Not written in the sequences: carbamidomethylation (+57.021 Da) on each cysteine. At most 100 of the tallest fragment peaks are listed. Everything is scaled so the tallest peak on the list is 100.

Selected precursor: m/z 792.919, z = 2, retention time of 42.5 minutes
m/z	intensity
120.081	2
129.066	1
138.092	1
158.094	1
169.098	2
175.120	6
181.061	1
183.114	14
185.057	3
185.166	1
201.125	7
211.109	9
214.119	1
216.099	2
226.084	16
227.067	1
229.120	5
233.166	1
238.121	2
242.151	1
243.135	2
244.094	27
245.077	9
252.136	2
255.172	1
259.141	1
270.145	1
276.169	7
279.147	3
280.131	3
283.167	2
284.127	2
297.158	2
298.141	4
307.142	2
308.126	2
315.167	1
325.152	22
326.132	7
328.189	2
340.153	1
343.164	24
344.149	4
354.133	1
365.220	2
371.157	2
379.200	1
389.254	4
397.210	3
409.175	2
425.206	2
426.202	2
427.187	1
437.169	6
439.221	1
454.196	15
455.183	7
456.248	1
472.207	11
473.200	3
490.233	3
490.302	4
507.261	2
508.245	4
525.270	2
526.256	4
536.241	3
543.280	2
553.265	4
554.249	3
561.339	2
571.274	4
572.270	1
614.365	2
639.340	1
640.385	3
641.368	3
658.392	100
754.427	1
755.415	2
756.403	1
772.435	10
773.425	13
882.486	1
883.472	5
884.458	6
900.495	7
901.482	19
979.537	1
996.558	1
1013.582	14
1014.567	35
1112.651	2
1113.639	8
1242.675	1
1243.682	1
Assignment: EVNEVIQN(deam)PATITR
Conf.: uncertain, 55%
Close rivals: EVNEVIQ(deam)NPATITR (uncertain, 40%)
Protein: E3 ubiquitin-protein ligase ARIH1 (ARIH1, Q9Y4X5)
Protein positions: 119-132
Protein's organism: Homo sapiens
Measured neutral mass: 1583.823 Da
Fragment ions for the first candidate: {"y1-NH3": 158.094, "int PA": 169.098, "y1": 175.120, "a2": 201.125, "b2-H2O": 211.109, "int VN": 214.119, "int NE-CO": 216.099, "int NE-H2O": 226.084, "b2": 229.120, "int IQ": 242.151, "int NE": 244.094, "int PAT-H2O": 252.136, "y2-NH3": 259.141, "int PAT": 270.145, "y2": 276.169, "int N(deam)PA": 284.127, "a3": 315.167, "b3-H2O": 325.152, "b3": 343.164, "y3": 389.254, "b4-H2O": 454.196, "b4-NH3": 455.183, "int NEVI": 456.248, "b4": 472.207, "y4": 490.302, "a5": 543.280, "b5-H2O": 553.265, "b5-NH3": 554.249, "y5": 561.339, "b5": 571.274, "y6-H2O": 640.385, "y6-NH3": 641.368, "y6": 658.392, "y7-H2O": 755.415, "y7": 773.425, "y8-H2O": 883.472, "y8-NH3": 884.458, "y8": 901.482, "y9-H2O": 996.558, "y9": 1014.567, "y10": 1113.639, "y11": 1242.675, "y11 isotope": 1243.682}

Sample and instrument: The sample is from Homo sapiens. The protease used was trypsin. Acquired with HCD fragmentation.